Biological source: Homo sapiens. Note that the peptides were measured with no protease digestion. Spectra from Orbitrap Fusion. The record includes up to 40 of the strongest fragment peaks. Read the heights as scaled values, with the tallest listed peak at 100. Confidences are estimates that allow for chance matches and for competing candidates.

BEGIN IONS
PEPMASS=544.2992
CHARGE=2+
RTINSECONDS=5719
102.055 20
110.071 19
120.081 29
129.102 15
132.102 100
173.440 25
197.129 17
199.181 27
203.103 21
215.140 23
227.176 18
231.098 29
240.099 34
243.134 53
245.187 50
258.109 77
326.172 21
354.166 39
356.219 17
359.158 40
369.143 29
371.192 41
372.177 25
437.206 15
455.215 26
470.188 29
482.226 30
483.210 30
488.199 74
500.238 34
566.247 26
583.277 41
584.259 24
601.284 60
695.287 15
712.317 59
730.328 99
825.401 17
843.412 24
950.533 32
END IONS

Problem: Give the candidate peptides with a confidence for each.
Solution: TEQELELLI (prob. 0.95)

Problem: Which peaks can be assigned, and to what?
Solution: [(102.06, "imm(E)"), (132.10, "y1"), (203.10, "a2"), (215.14, "internal-EL-CO"), (227.18, "y2-H2O"), (231.10, "b2"), (240.10, "internal-EQ-H2O"), (243.13, "internal-EL"), (245.19, "y2"), (258.11, "internal-EQ"), (354.17, "internal-ELE-H2O"), (356.22, "internal-LEL"), (359.16, "b3"), (371.19, "internal-QEL"), (372.18, "internal-ELE"), (470.19, "b4-H2O"), (488.20, "b4"), (500.24, "internal-EQEL"), (583.28, "b5-H2O"), (584.26, "b5-NH3"), (601.28, "b5"), (712.32, "b6-H2O"), (730.33, "b6"), (825.40, "b7-H2O"), (843.41, "b7")]

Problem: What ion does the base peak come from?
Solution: At m/z 132.102 the ion is y1, which denotes the last residue (I), charge 1+.

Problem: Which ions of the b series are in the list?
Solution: b2, b3, b4, b5, b6 and b7.

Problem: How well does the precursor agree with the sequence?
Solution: Referenced to the computed m/z of 544.2977, the error is +2.7 ppm.